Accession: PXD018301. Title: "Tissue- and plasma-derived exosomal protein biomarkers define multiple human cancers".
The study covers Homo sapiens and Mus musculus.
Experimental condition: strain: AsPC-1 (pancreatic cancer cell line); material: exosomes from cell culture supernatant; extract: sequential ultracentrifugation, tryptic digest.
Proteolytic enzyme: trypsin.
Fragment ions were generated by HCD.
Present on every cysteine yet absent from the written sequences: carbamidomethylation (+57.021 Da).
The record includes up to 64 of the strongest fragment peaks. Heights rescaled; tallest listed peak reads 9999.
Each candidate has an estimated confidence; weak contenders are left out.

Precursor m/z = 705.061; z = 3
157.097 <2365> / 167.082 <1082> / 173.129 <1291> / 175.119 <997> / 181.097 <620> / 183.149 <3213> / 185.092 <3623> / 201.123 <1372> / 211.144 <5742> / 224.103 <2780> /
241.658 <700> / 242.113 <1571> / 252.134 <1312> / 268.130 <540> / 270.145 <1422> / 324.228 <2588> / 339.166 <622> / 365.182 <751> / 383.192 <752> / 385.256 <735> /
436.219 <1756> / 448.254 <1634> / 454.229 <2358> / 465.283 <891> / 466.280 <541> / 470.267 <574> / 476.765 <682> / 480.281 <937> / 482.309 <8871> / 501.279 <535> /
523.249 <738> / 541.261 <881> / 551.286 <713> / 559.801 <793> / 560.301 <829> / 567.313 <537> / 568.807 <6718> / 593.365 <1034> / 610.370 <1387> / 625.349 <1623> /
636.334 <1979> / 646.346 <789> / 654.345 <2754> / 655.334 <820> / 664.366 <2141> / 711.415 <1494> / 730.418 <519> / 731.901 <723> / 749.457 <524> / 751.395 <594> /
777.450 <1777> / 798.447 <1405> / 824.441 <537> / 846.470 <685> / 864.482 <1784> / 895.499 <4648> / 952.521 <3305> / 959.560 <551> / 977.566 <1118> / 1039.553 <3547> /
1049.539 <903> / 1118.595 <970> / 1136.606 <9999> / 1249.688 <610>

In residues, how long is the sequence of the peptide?
Residue count: 21.

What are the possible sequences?
#1 LSPSPTAPILPSGPSTQPPLR (very high, 99%)

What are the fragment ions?
y1+ = 175.119, y3+ = 385.256, y4+ = 482.309, y4++ = 241.658, y5+ = 610.370, y6+ = 711.415, y7+ = 798.447, y8+ = 895.499, y8++ = 448.254, y9+ = 952.521, y9++ = 476.765, y10+ = 1039.553, y11+ = 1136.606, y11++ = 568.807, y12+ = 1249.688, y12++ = 625.349, y14++ = 730.418, b2+ = 201.123, b7+ = 654.345, b8+ = 751.395, b9+ = 864.482, b10+ = 977.566, y4-NH3+ = 465.283, y11-H2O+ = 1118.595, y11-H2O++ = 559.801, b7-H2O+ = 636.334, b9-H2O+ = 846.470, b10-H2O+ = 959.560, a2+ = 173.129, int(SP-CO) = 157.097, int(SP-H2O) = 167.082, int(PI-CO) = 183.149, int(SP) = 185.092, int(PI) = 211.144, int(PSG-H2O) = 224.103, int(PSG) = 242.113, int(PTA-H2O) = 252.134, int(PTA) = 270.145, int(PIL) = 324.228, int(PSGP) = 339.166, int(PSPT) = 383.192, int(PSPTA) = 454.229, int(PTAPI) = 480.281, int(PSPTAP) = 551.286, int(PTAPIL) = 593.365, y11-H2O++ M+1 = 560.301